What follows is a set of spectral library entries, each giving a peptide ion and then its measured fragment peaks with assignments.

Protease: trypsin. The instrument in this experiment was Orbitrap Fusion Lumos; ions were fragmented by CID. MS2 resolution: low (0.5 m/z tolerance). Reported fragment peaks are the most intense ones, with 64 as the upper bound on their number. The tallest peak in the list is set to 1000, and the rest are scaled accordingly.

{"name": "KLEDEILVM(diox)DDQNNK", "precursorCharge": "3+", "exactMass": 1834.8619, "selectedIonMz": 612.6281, "mz": [244.07, 355.05, 356.01, 357.06, 358.20, 375.12, 409.34, 421.40, 440.35, 470.96, 498.17, 498.88, 507.88, 513.96, 518.23, 527.96, 538.37, 551.15, 552.50, 554.71, 555.74, 564.26, 565.57, 574.41, 577.18, 579.12, 580.35, 581.76, 586.39, 589.46, 591.24, 593.81, 594.84, 595.71, 599.58, 601.10, 601.97, 603.19, 604.13, 606.74, 618.32, 682.06, 690.21, 728.32, 729.42, 733.18, 752.10, 761.65, 789.04, 795.92, 796.63, 824.46, 841.51, 842.53, 845.63, 846.36, 847.31, 848.04, 896.32, 897.33, 940.42, 941.52, 946.50, 995.41], "relInt": [116, 359, 388, 729, 82, 124, 406, 102, 182, 353, 288, 133, 79, 78, 83, 164, 152, 81, 168, 194, 174, 128, 172, 120, 101, 81, 245, 103, 96, 155, 143, 797, 1000, 280, 123, 184, 96, 562, 477, 144, 73, 86, 231, 191, 132, 235, 93, 190, 88, 303, 96, 95, 410, 215, 88, 104, 74, 319, 272, 124, 102, 82, 76, 132], "label": ["y2-NH3 or b4^2+", "", "", "y3-H2O", "y3-H2O iso1", "y3", "", "b7^2+", "", "b8^2+", "y8^2+", "", "", "", "", "", "", "", "b9^2+", "y9^2+", "", "", "", "", "", "", "", "", "", "", "", "", "", "", "", "", "", "", "", "precursor-H2O^3+", "y5", "", "", "b6", "", "y6", "", "", "", "", "", "", "b7", "b7 iso1", "b14^2+ or y14-H2O^2+", "", "", "", "y7", "y7 iso1", "b8", "", "", "y8"]}
P(correct): 0.90